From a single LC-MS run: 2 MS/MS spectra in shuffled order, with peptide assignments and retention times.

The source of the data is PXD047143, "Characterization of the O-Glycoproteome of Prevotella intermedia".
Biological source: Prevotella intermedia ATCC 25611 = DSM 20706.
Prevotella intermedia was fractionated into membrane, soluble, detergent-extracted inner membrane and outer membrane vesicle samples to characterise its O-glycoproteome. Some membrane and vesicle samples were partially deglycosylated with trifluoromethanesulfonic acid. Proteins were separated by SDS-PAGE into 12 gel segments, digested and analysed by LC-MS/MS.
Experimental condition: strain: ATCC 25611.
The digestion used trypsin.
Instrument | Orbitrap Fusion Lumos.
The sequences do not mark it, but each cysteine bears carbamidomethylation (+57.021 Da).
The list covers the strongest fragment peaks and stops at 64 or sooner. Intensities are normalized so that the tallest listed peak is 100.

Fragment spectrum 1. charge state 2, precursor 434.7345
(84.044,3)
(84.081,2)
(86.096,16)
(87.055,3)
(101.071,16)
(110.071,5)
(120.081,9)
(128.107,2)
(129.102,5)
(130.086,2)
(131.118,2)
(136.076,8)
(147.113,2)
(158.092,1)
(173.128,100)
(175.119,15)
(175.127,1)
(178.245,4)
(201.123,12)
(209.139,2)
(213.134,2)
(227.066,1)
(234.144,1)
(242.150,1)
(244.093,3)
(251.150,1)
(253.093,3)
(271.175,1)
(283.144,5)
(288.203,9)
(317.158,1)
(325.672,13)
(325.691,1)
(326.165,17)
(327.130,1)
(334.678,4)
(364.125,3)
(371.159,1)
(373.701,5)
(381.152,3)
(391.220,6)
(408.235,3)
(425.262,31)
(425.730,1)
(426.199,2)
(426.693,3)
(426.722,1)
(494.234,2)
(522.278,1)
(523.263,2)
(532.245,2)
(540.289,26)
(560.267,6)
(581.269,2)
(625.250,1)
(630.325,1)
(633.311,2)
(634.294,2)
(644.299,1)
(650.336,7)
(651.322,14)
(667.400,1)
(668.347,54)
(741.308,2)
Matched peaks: 175.119 (y1 +R) | 288.203 (y2 +L) | 425.262 (y3 +H) | 540.289 (y4 +N[Deamidated]) | 668.347 (y5 +Q) | 334.678 (y5++) | 391.220 (y6++ +L) | 201.123 (b2 +SL) | 581.269 (b5 +QN[Deamidated]H) | 158.092 (y1-NH3) | 271.175 (y2-NH3) | 408.235 (y3-NH3) | 522.278 (y4-H2O) | 523.263 (y4-NH3) | 651.322 (y5-NH3) | 326.165 (y5-NH3++) | 426.199 (b4-H2O) | 173.128 (a2) | 425.730 (prec-H2O++) | 242.150 (int. LQ) | 244.093 (int. QN[Deamidated]) | 251.150 (int. HL) | 253.093 (int. N[Deamidated]H) | 381.152 (int. QN[Deamidated]H) | 494.234 (int. LQN[Deamidated]H) | 84.044 (imm(Q-NH3)) | 86.096 (imm(L/I)) | 101.071 (imm(Q)) | 110.071 (imm(H))
Peptide candidates:
1. SLQN[Deamidated]HLR (prob. 0.99)
Retention time: 22.4 min

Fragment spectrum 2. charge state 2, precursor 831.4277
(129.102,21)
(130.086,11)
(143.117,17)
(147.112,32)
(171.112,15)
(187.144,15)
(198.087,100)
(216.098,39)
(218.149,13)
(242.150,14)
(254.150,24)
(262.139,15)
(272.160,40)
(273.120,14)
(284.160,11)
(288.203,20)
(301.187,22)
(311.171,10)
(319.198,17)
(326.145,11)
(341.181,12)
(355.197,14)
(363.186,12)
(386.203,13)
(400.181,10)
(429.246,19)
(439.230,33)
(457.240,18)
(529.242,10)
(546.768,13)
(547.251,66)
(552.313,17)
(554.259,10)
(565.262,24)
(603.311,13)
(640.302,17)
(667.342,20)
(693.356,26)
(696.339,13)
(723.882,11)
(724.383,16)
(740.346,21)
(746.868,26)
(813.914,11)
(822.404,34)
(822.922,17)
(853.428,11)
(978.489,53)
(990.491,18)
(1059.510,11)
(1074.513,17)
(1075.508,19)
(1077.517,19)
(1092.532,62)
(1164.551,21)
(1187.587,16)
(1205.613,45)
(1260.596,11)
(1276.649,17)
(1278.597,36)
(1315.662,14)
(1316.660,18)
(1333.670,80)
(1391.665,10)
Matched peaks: 147.112 (y1 +K) | 262.139 (y2 +D) | 363.186 (y3 +T) | 565.262 (y4 +W[Oxidation]) | 693.356 (y5 +K) | 822.404 (y6 +E) | 978.489 (y8 +GV) | 1092.532 (y9 +N) | 546.768 (y9++) | 1205.613 (y10 +L) | 603.311 (y10++) | 1276.649 (y11 +A) | 1333.670 (y12 +G) | 667.342 (y12++) | 723.882 (y13++ +L) | 216.098 (b3 +GSA) | 386.203 (b5 +LG) | 457.240 (b6 +A) | 129.102 (y1-H2O) | 130.086 (y1-NH3) | 547.251 (y4-H2O) | 1074.513 (y9-H2O) | 1075.508 (y9-NH3) | 1315.662 (y12-H2O) | 198.087 (b3-H2O) | 311.171 (b4-H2O) | 439.230 (b6-H2O) | 552.313 (b7-H2O) | 429.246 (a6) | 143.117 (int. LG-CO) | 171.112 (int. LG) | 242.150 (int. ALG) | 254.150 (int. SAL-H2O) | 272.160 (int. SAL) | 400.181 (int. NGVE) | 724.383 (y13++ M+1) | 1316.660 (y12-H2O M+1)
Peptide candidates:
1. GSALGALNGVEKW[Oxidation]TDK (prob. 0.90)
Retention time: 32.9 min